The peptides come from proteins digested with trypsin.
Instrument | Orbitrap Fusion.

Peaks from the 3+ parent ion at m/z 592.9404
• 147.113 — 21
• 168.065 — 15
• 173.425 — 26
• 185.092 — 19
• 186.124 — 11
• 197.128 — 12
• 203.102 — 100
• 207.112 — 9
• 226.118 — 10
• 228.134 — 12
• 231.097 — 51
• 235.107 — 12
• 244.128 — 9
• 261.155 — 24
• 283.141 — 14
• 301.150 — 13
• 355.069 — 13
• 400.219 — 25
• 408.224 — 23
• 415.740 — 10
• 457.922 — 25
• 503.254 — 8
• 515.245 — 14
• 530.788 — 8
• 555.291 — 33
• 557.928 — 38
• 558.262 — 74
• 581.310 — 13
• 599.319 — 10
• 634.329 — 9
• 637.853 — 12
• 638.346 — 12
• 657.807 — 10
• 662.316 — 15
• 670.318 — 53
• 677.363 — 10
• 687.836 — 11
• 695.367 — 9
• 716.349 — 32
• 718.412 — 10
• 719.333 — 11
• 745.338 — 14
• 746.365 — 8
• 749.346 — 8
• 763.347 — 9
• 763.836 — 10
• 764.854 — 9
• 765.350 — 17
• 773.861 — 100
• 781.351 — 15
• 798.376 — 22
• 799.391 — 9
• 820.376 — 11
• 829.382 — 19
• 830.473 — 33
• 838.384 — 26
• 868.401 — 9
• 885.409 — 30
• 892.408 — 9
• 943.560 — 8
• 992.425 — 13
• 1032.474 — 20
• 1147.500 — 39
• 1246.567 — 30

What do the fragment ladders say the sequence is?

For the precursor at m/z 592.9404 in charge state 3+, the neutral mass is 1775.799 Da.

y ladder, read from the C-terminal end, beginning with water plus a proton (19.018):
y1 147.113: +128.095 = K
y2 261.155: +114.042 = N
y3 408.224: +147.069 = F
y4 555.291: +147.067 = F
y5 670.318: +115.027 = D
y6 798.376: +128.058 = Q
y7 885.409: +87.033 = S
y8 1032.474: +147.065 = F
y9 1147.500: +115.026 = D
y10 1246.567: +99.067 = V
Last y ion to whole peptide (MH+): 530.24 = an open gap

b series, N-terminal residue first, counted from a proton (1.007):
b2 231.097: +230.090 = a gap consistent with E + T, or M + V
b(n) 745.338: +514.241 = an open gap
b(n) 892.408: +147.070 = F

Given the precursor mass, the b ion at 231.097 and the y ion at 1246.567 break bonds that are 300.15 apart: an open gap

Result: [230.090 Da][300.15 Da]VDFSQDFFNK, incomplete where a mass is shown.

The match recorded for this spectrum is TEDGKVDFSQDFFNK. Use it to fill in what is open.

TE weighs 230.090, for the gap of 230.090.
DGK weighs 300.143, for the gap of 300.15.
Its calculated mass is 1775.800 Da, and the precursor gives 1775.799.

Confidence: 99%
Peak annotations: 147.113 is y1+, 261.155 is y2+, 408.224 is y3+, 555.291 is y4+, 670.318 is y5+, 798.376 is y6+, 885.409 is y7+, 1032.474 is y8+, 1147.500 is y9+, 1246.567 is y10+, 687.836 is y11++, 716.349 is y12++, 773.861 is y13++, 838.384 is y14++, 231.097 is b2+, 745.338 is b7+, 892.408 is b8+, 244.128 is y2-NH3+, 781.351 is y6-NH3+, 764.854 is y13-H2O++, 765.350 is y13-NH3++, 829.382 is y14-H2O++, 203.102 is a2+, 186.124 is internal-GK, 207.112 is internal-FS-CO, 235.107 is internal-FS, 301.150 is internal-DGK, 400.219 is internal-DGKV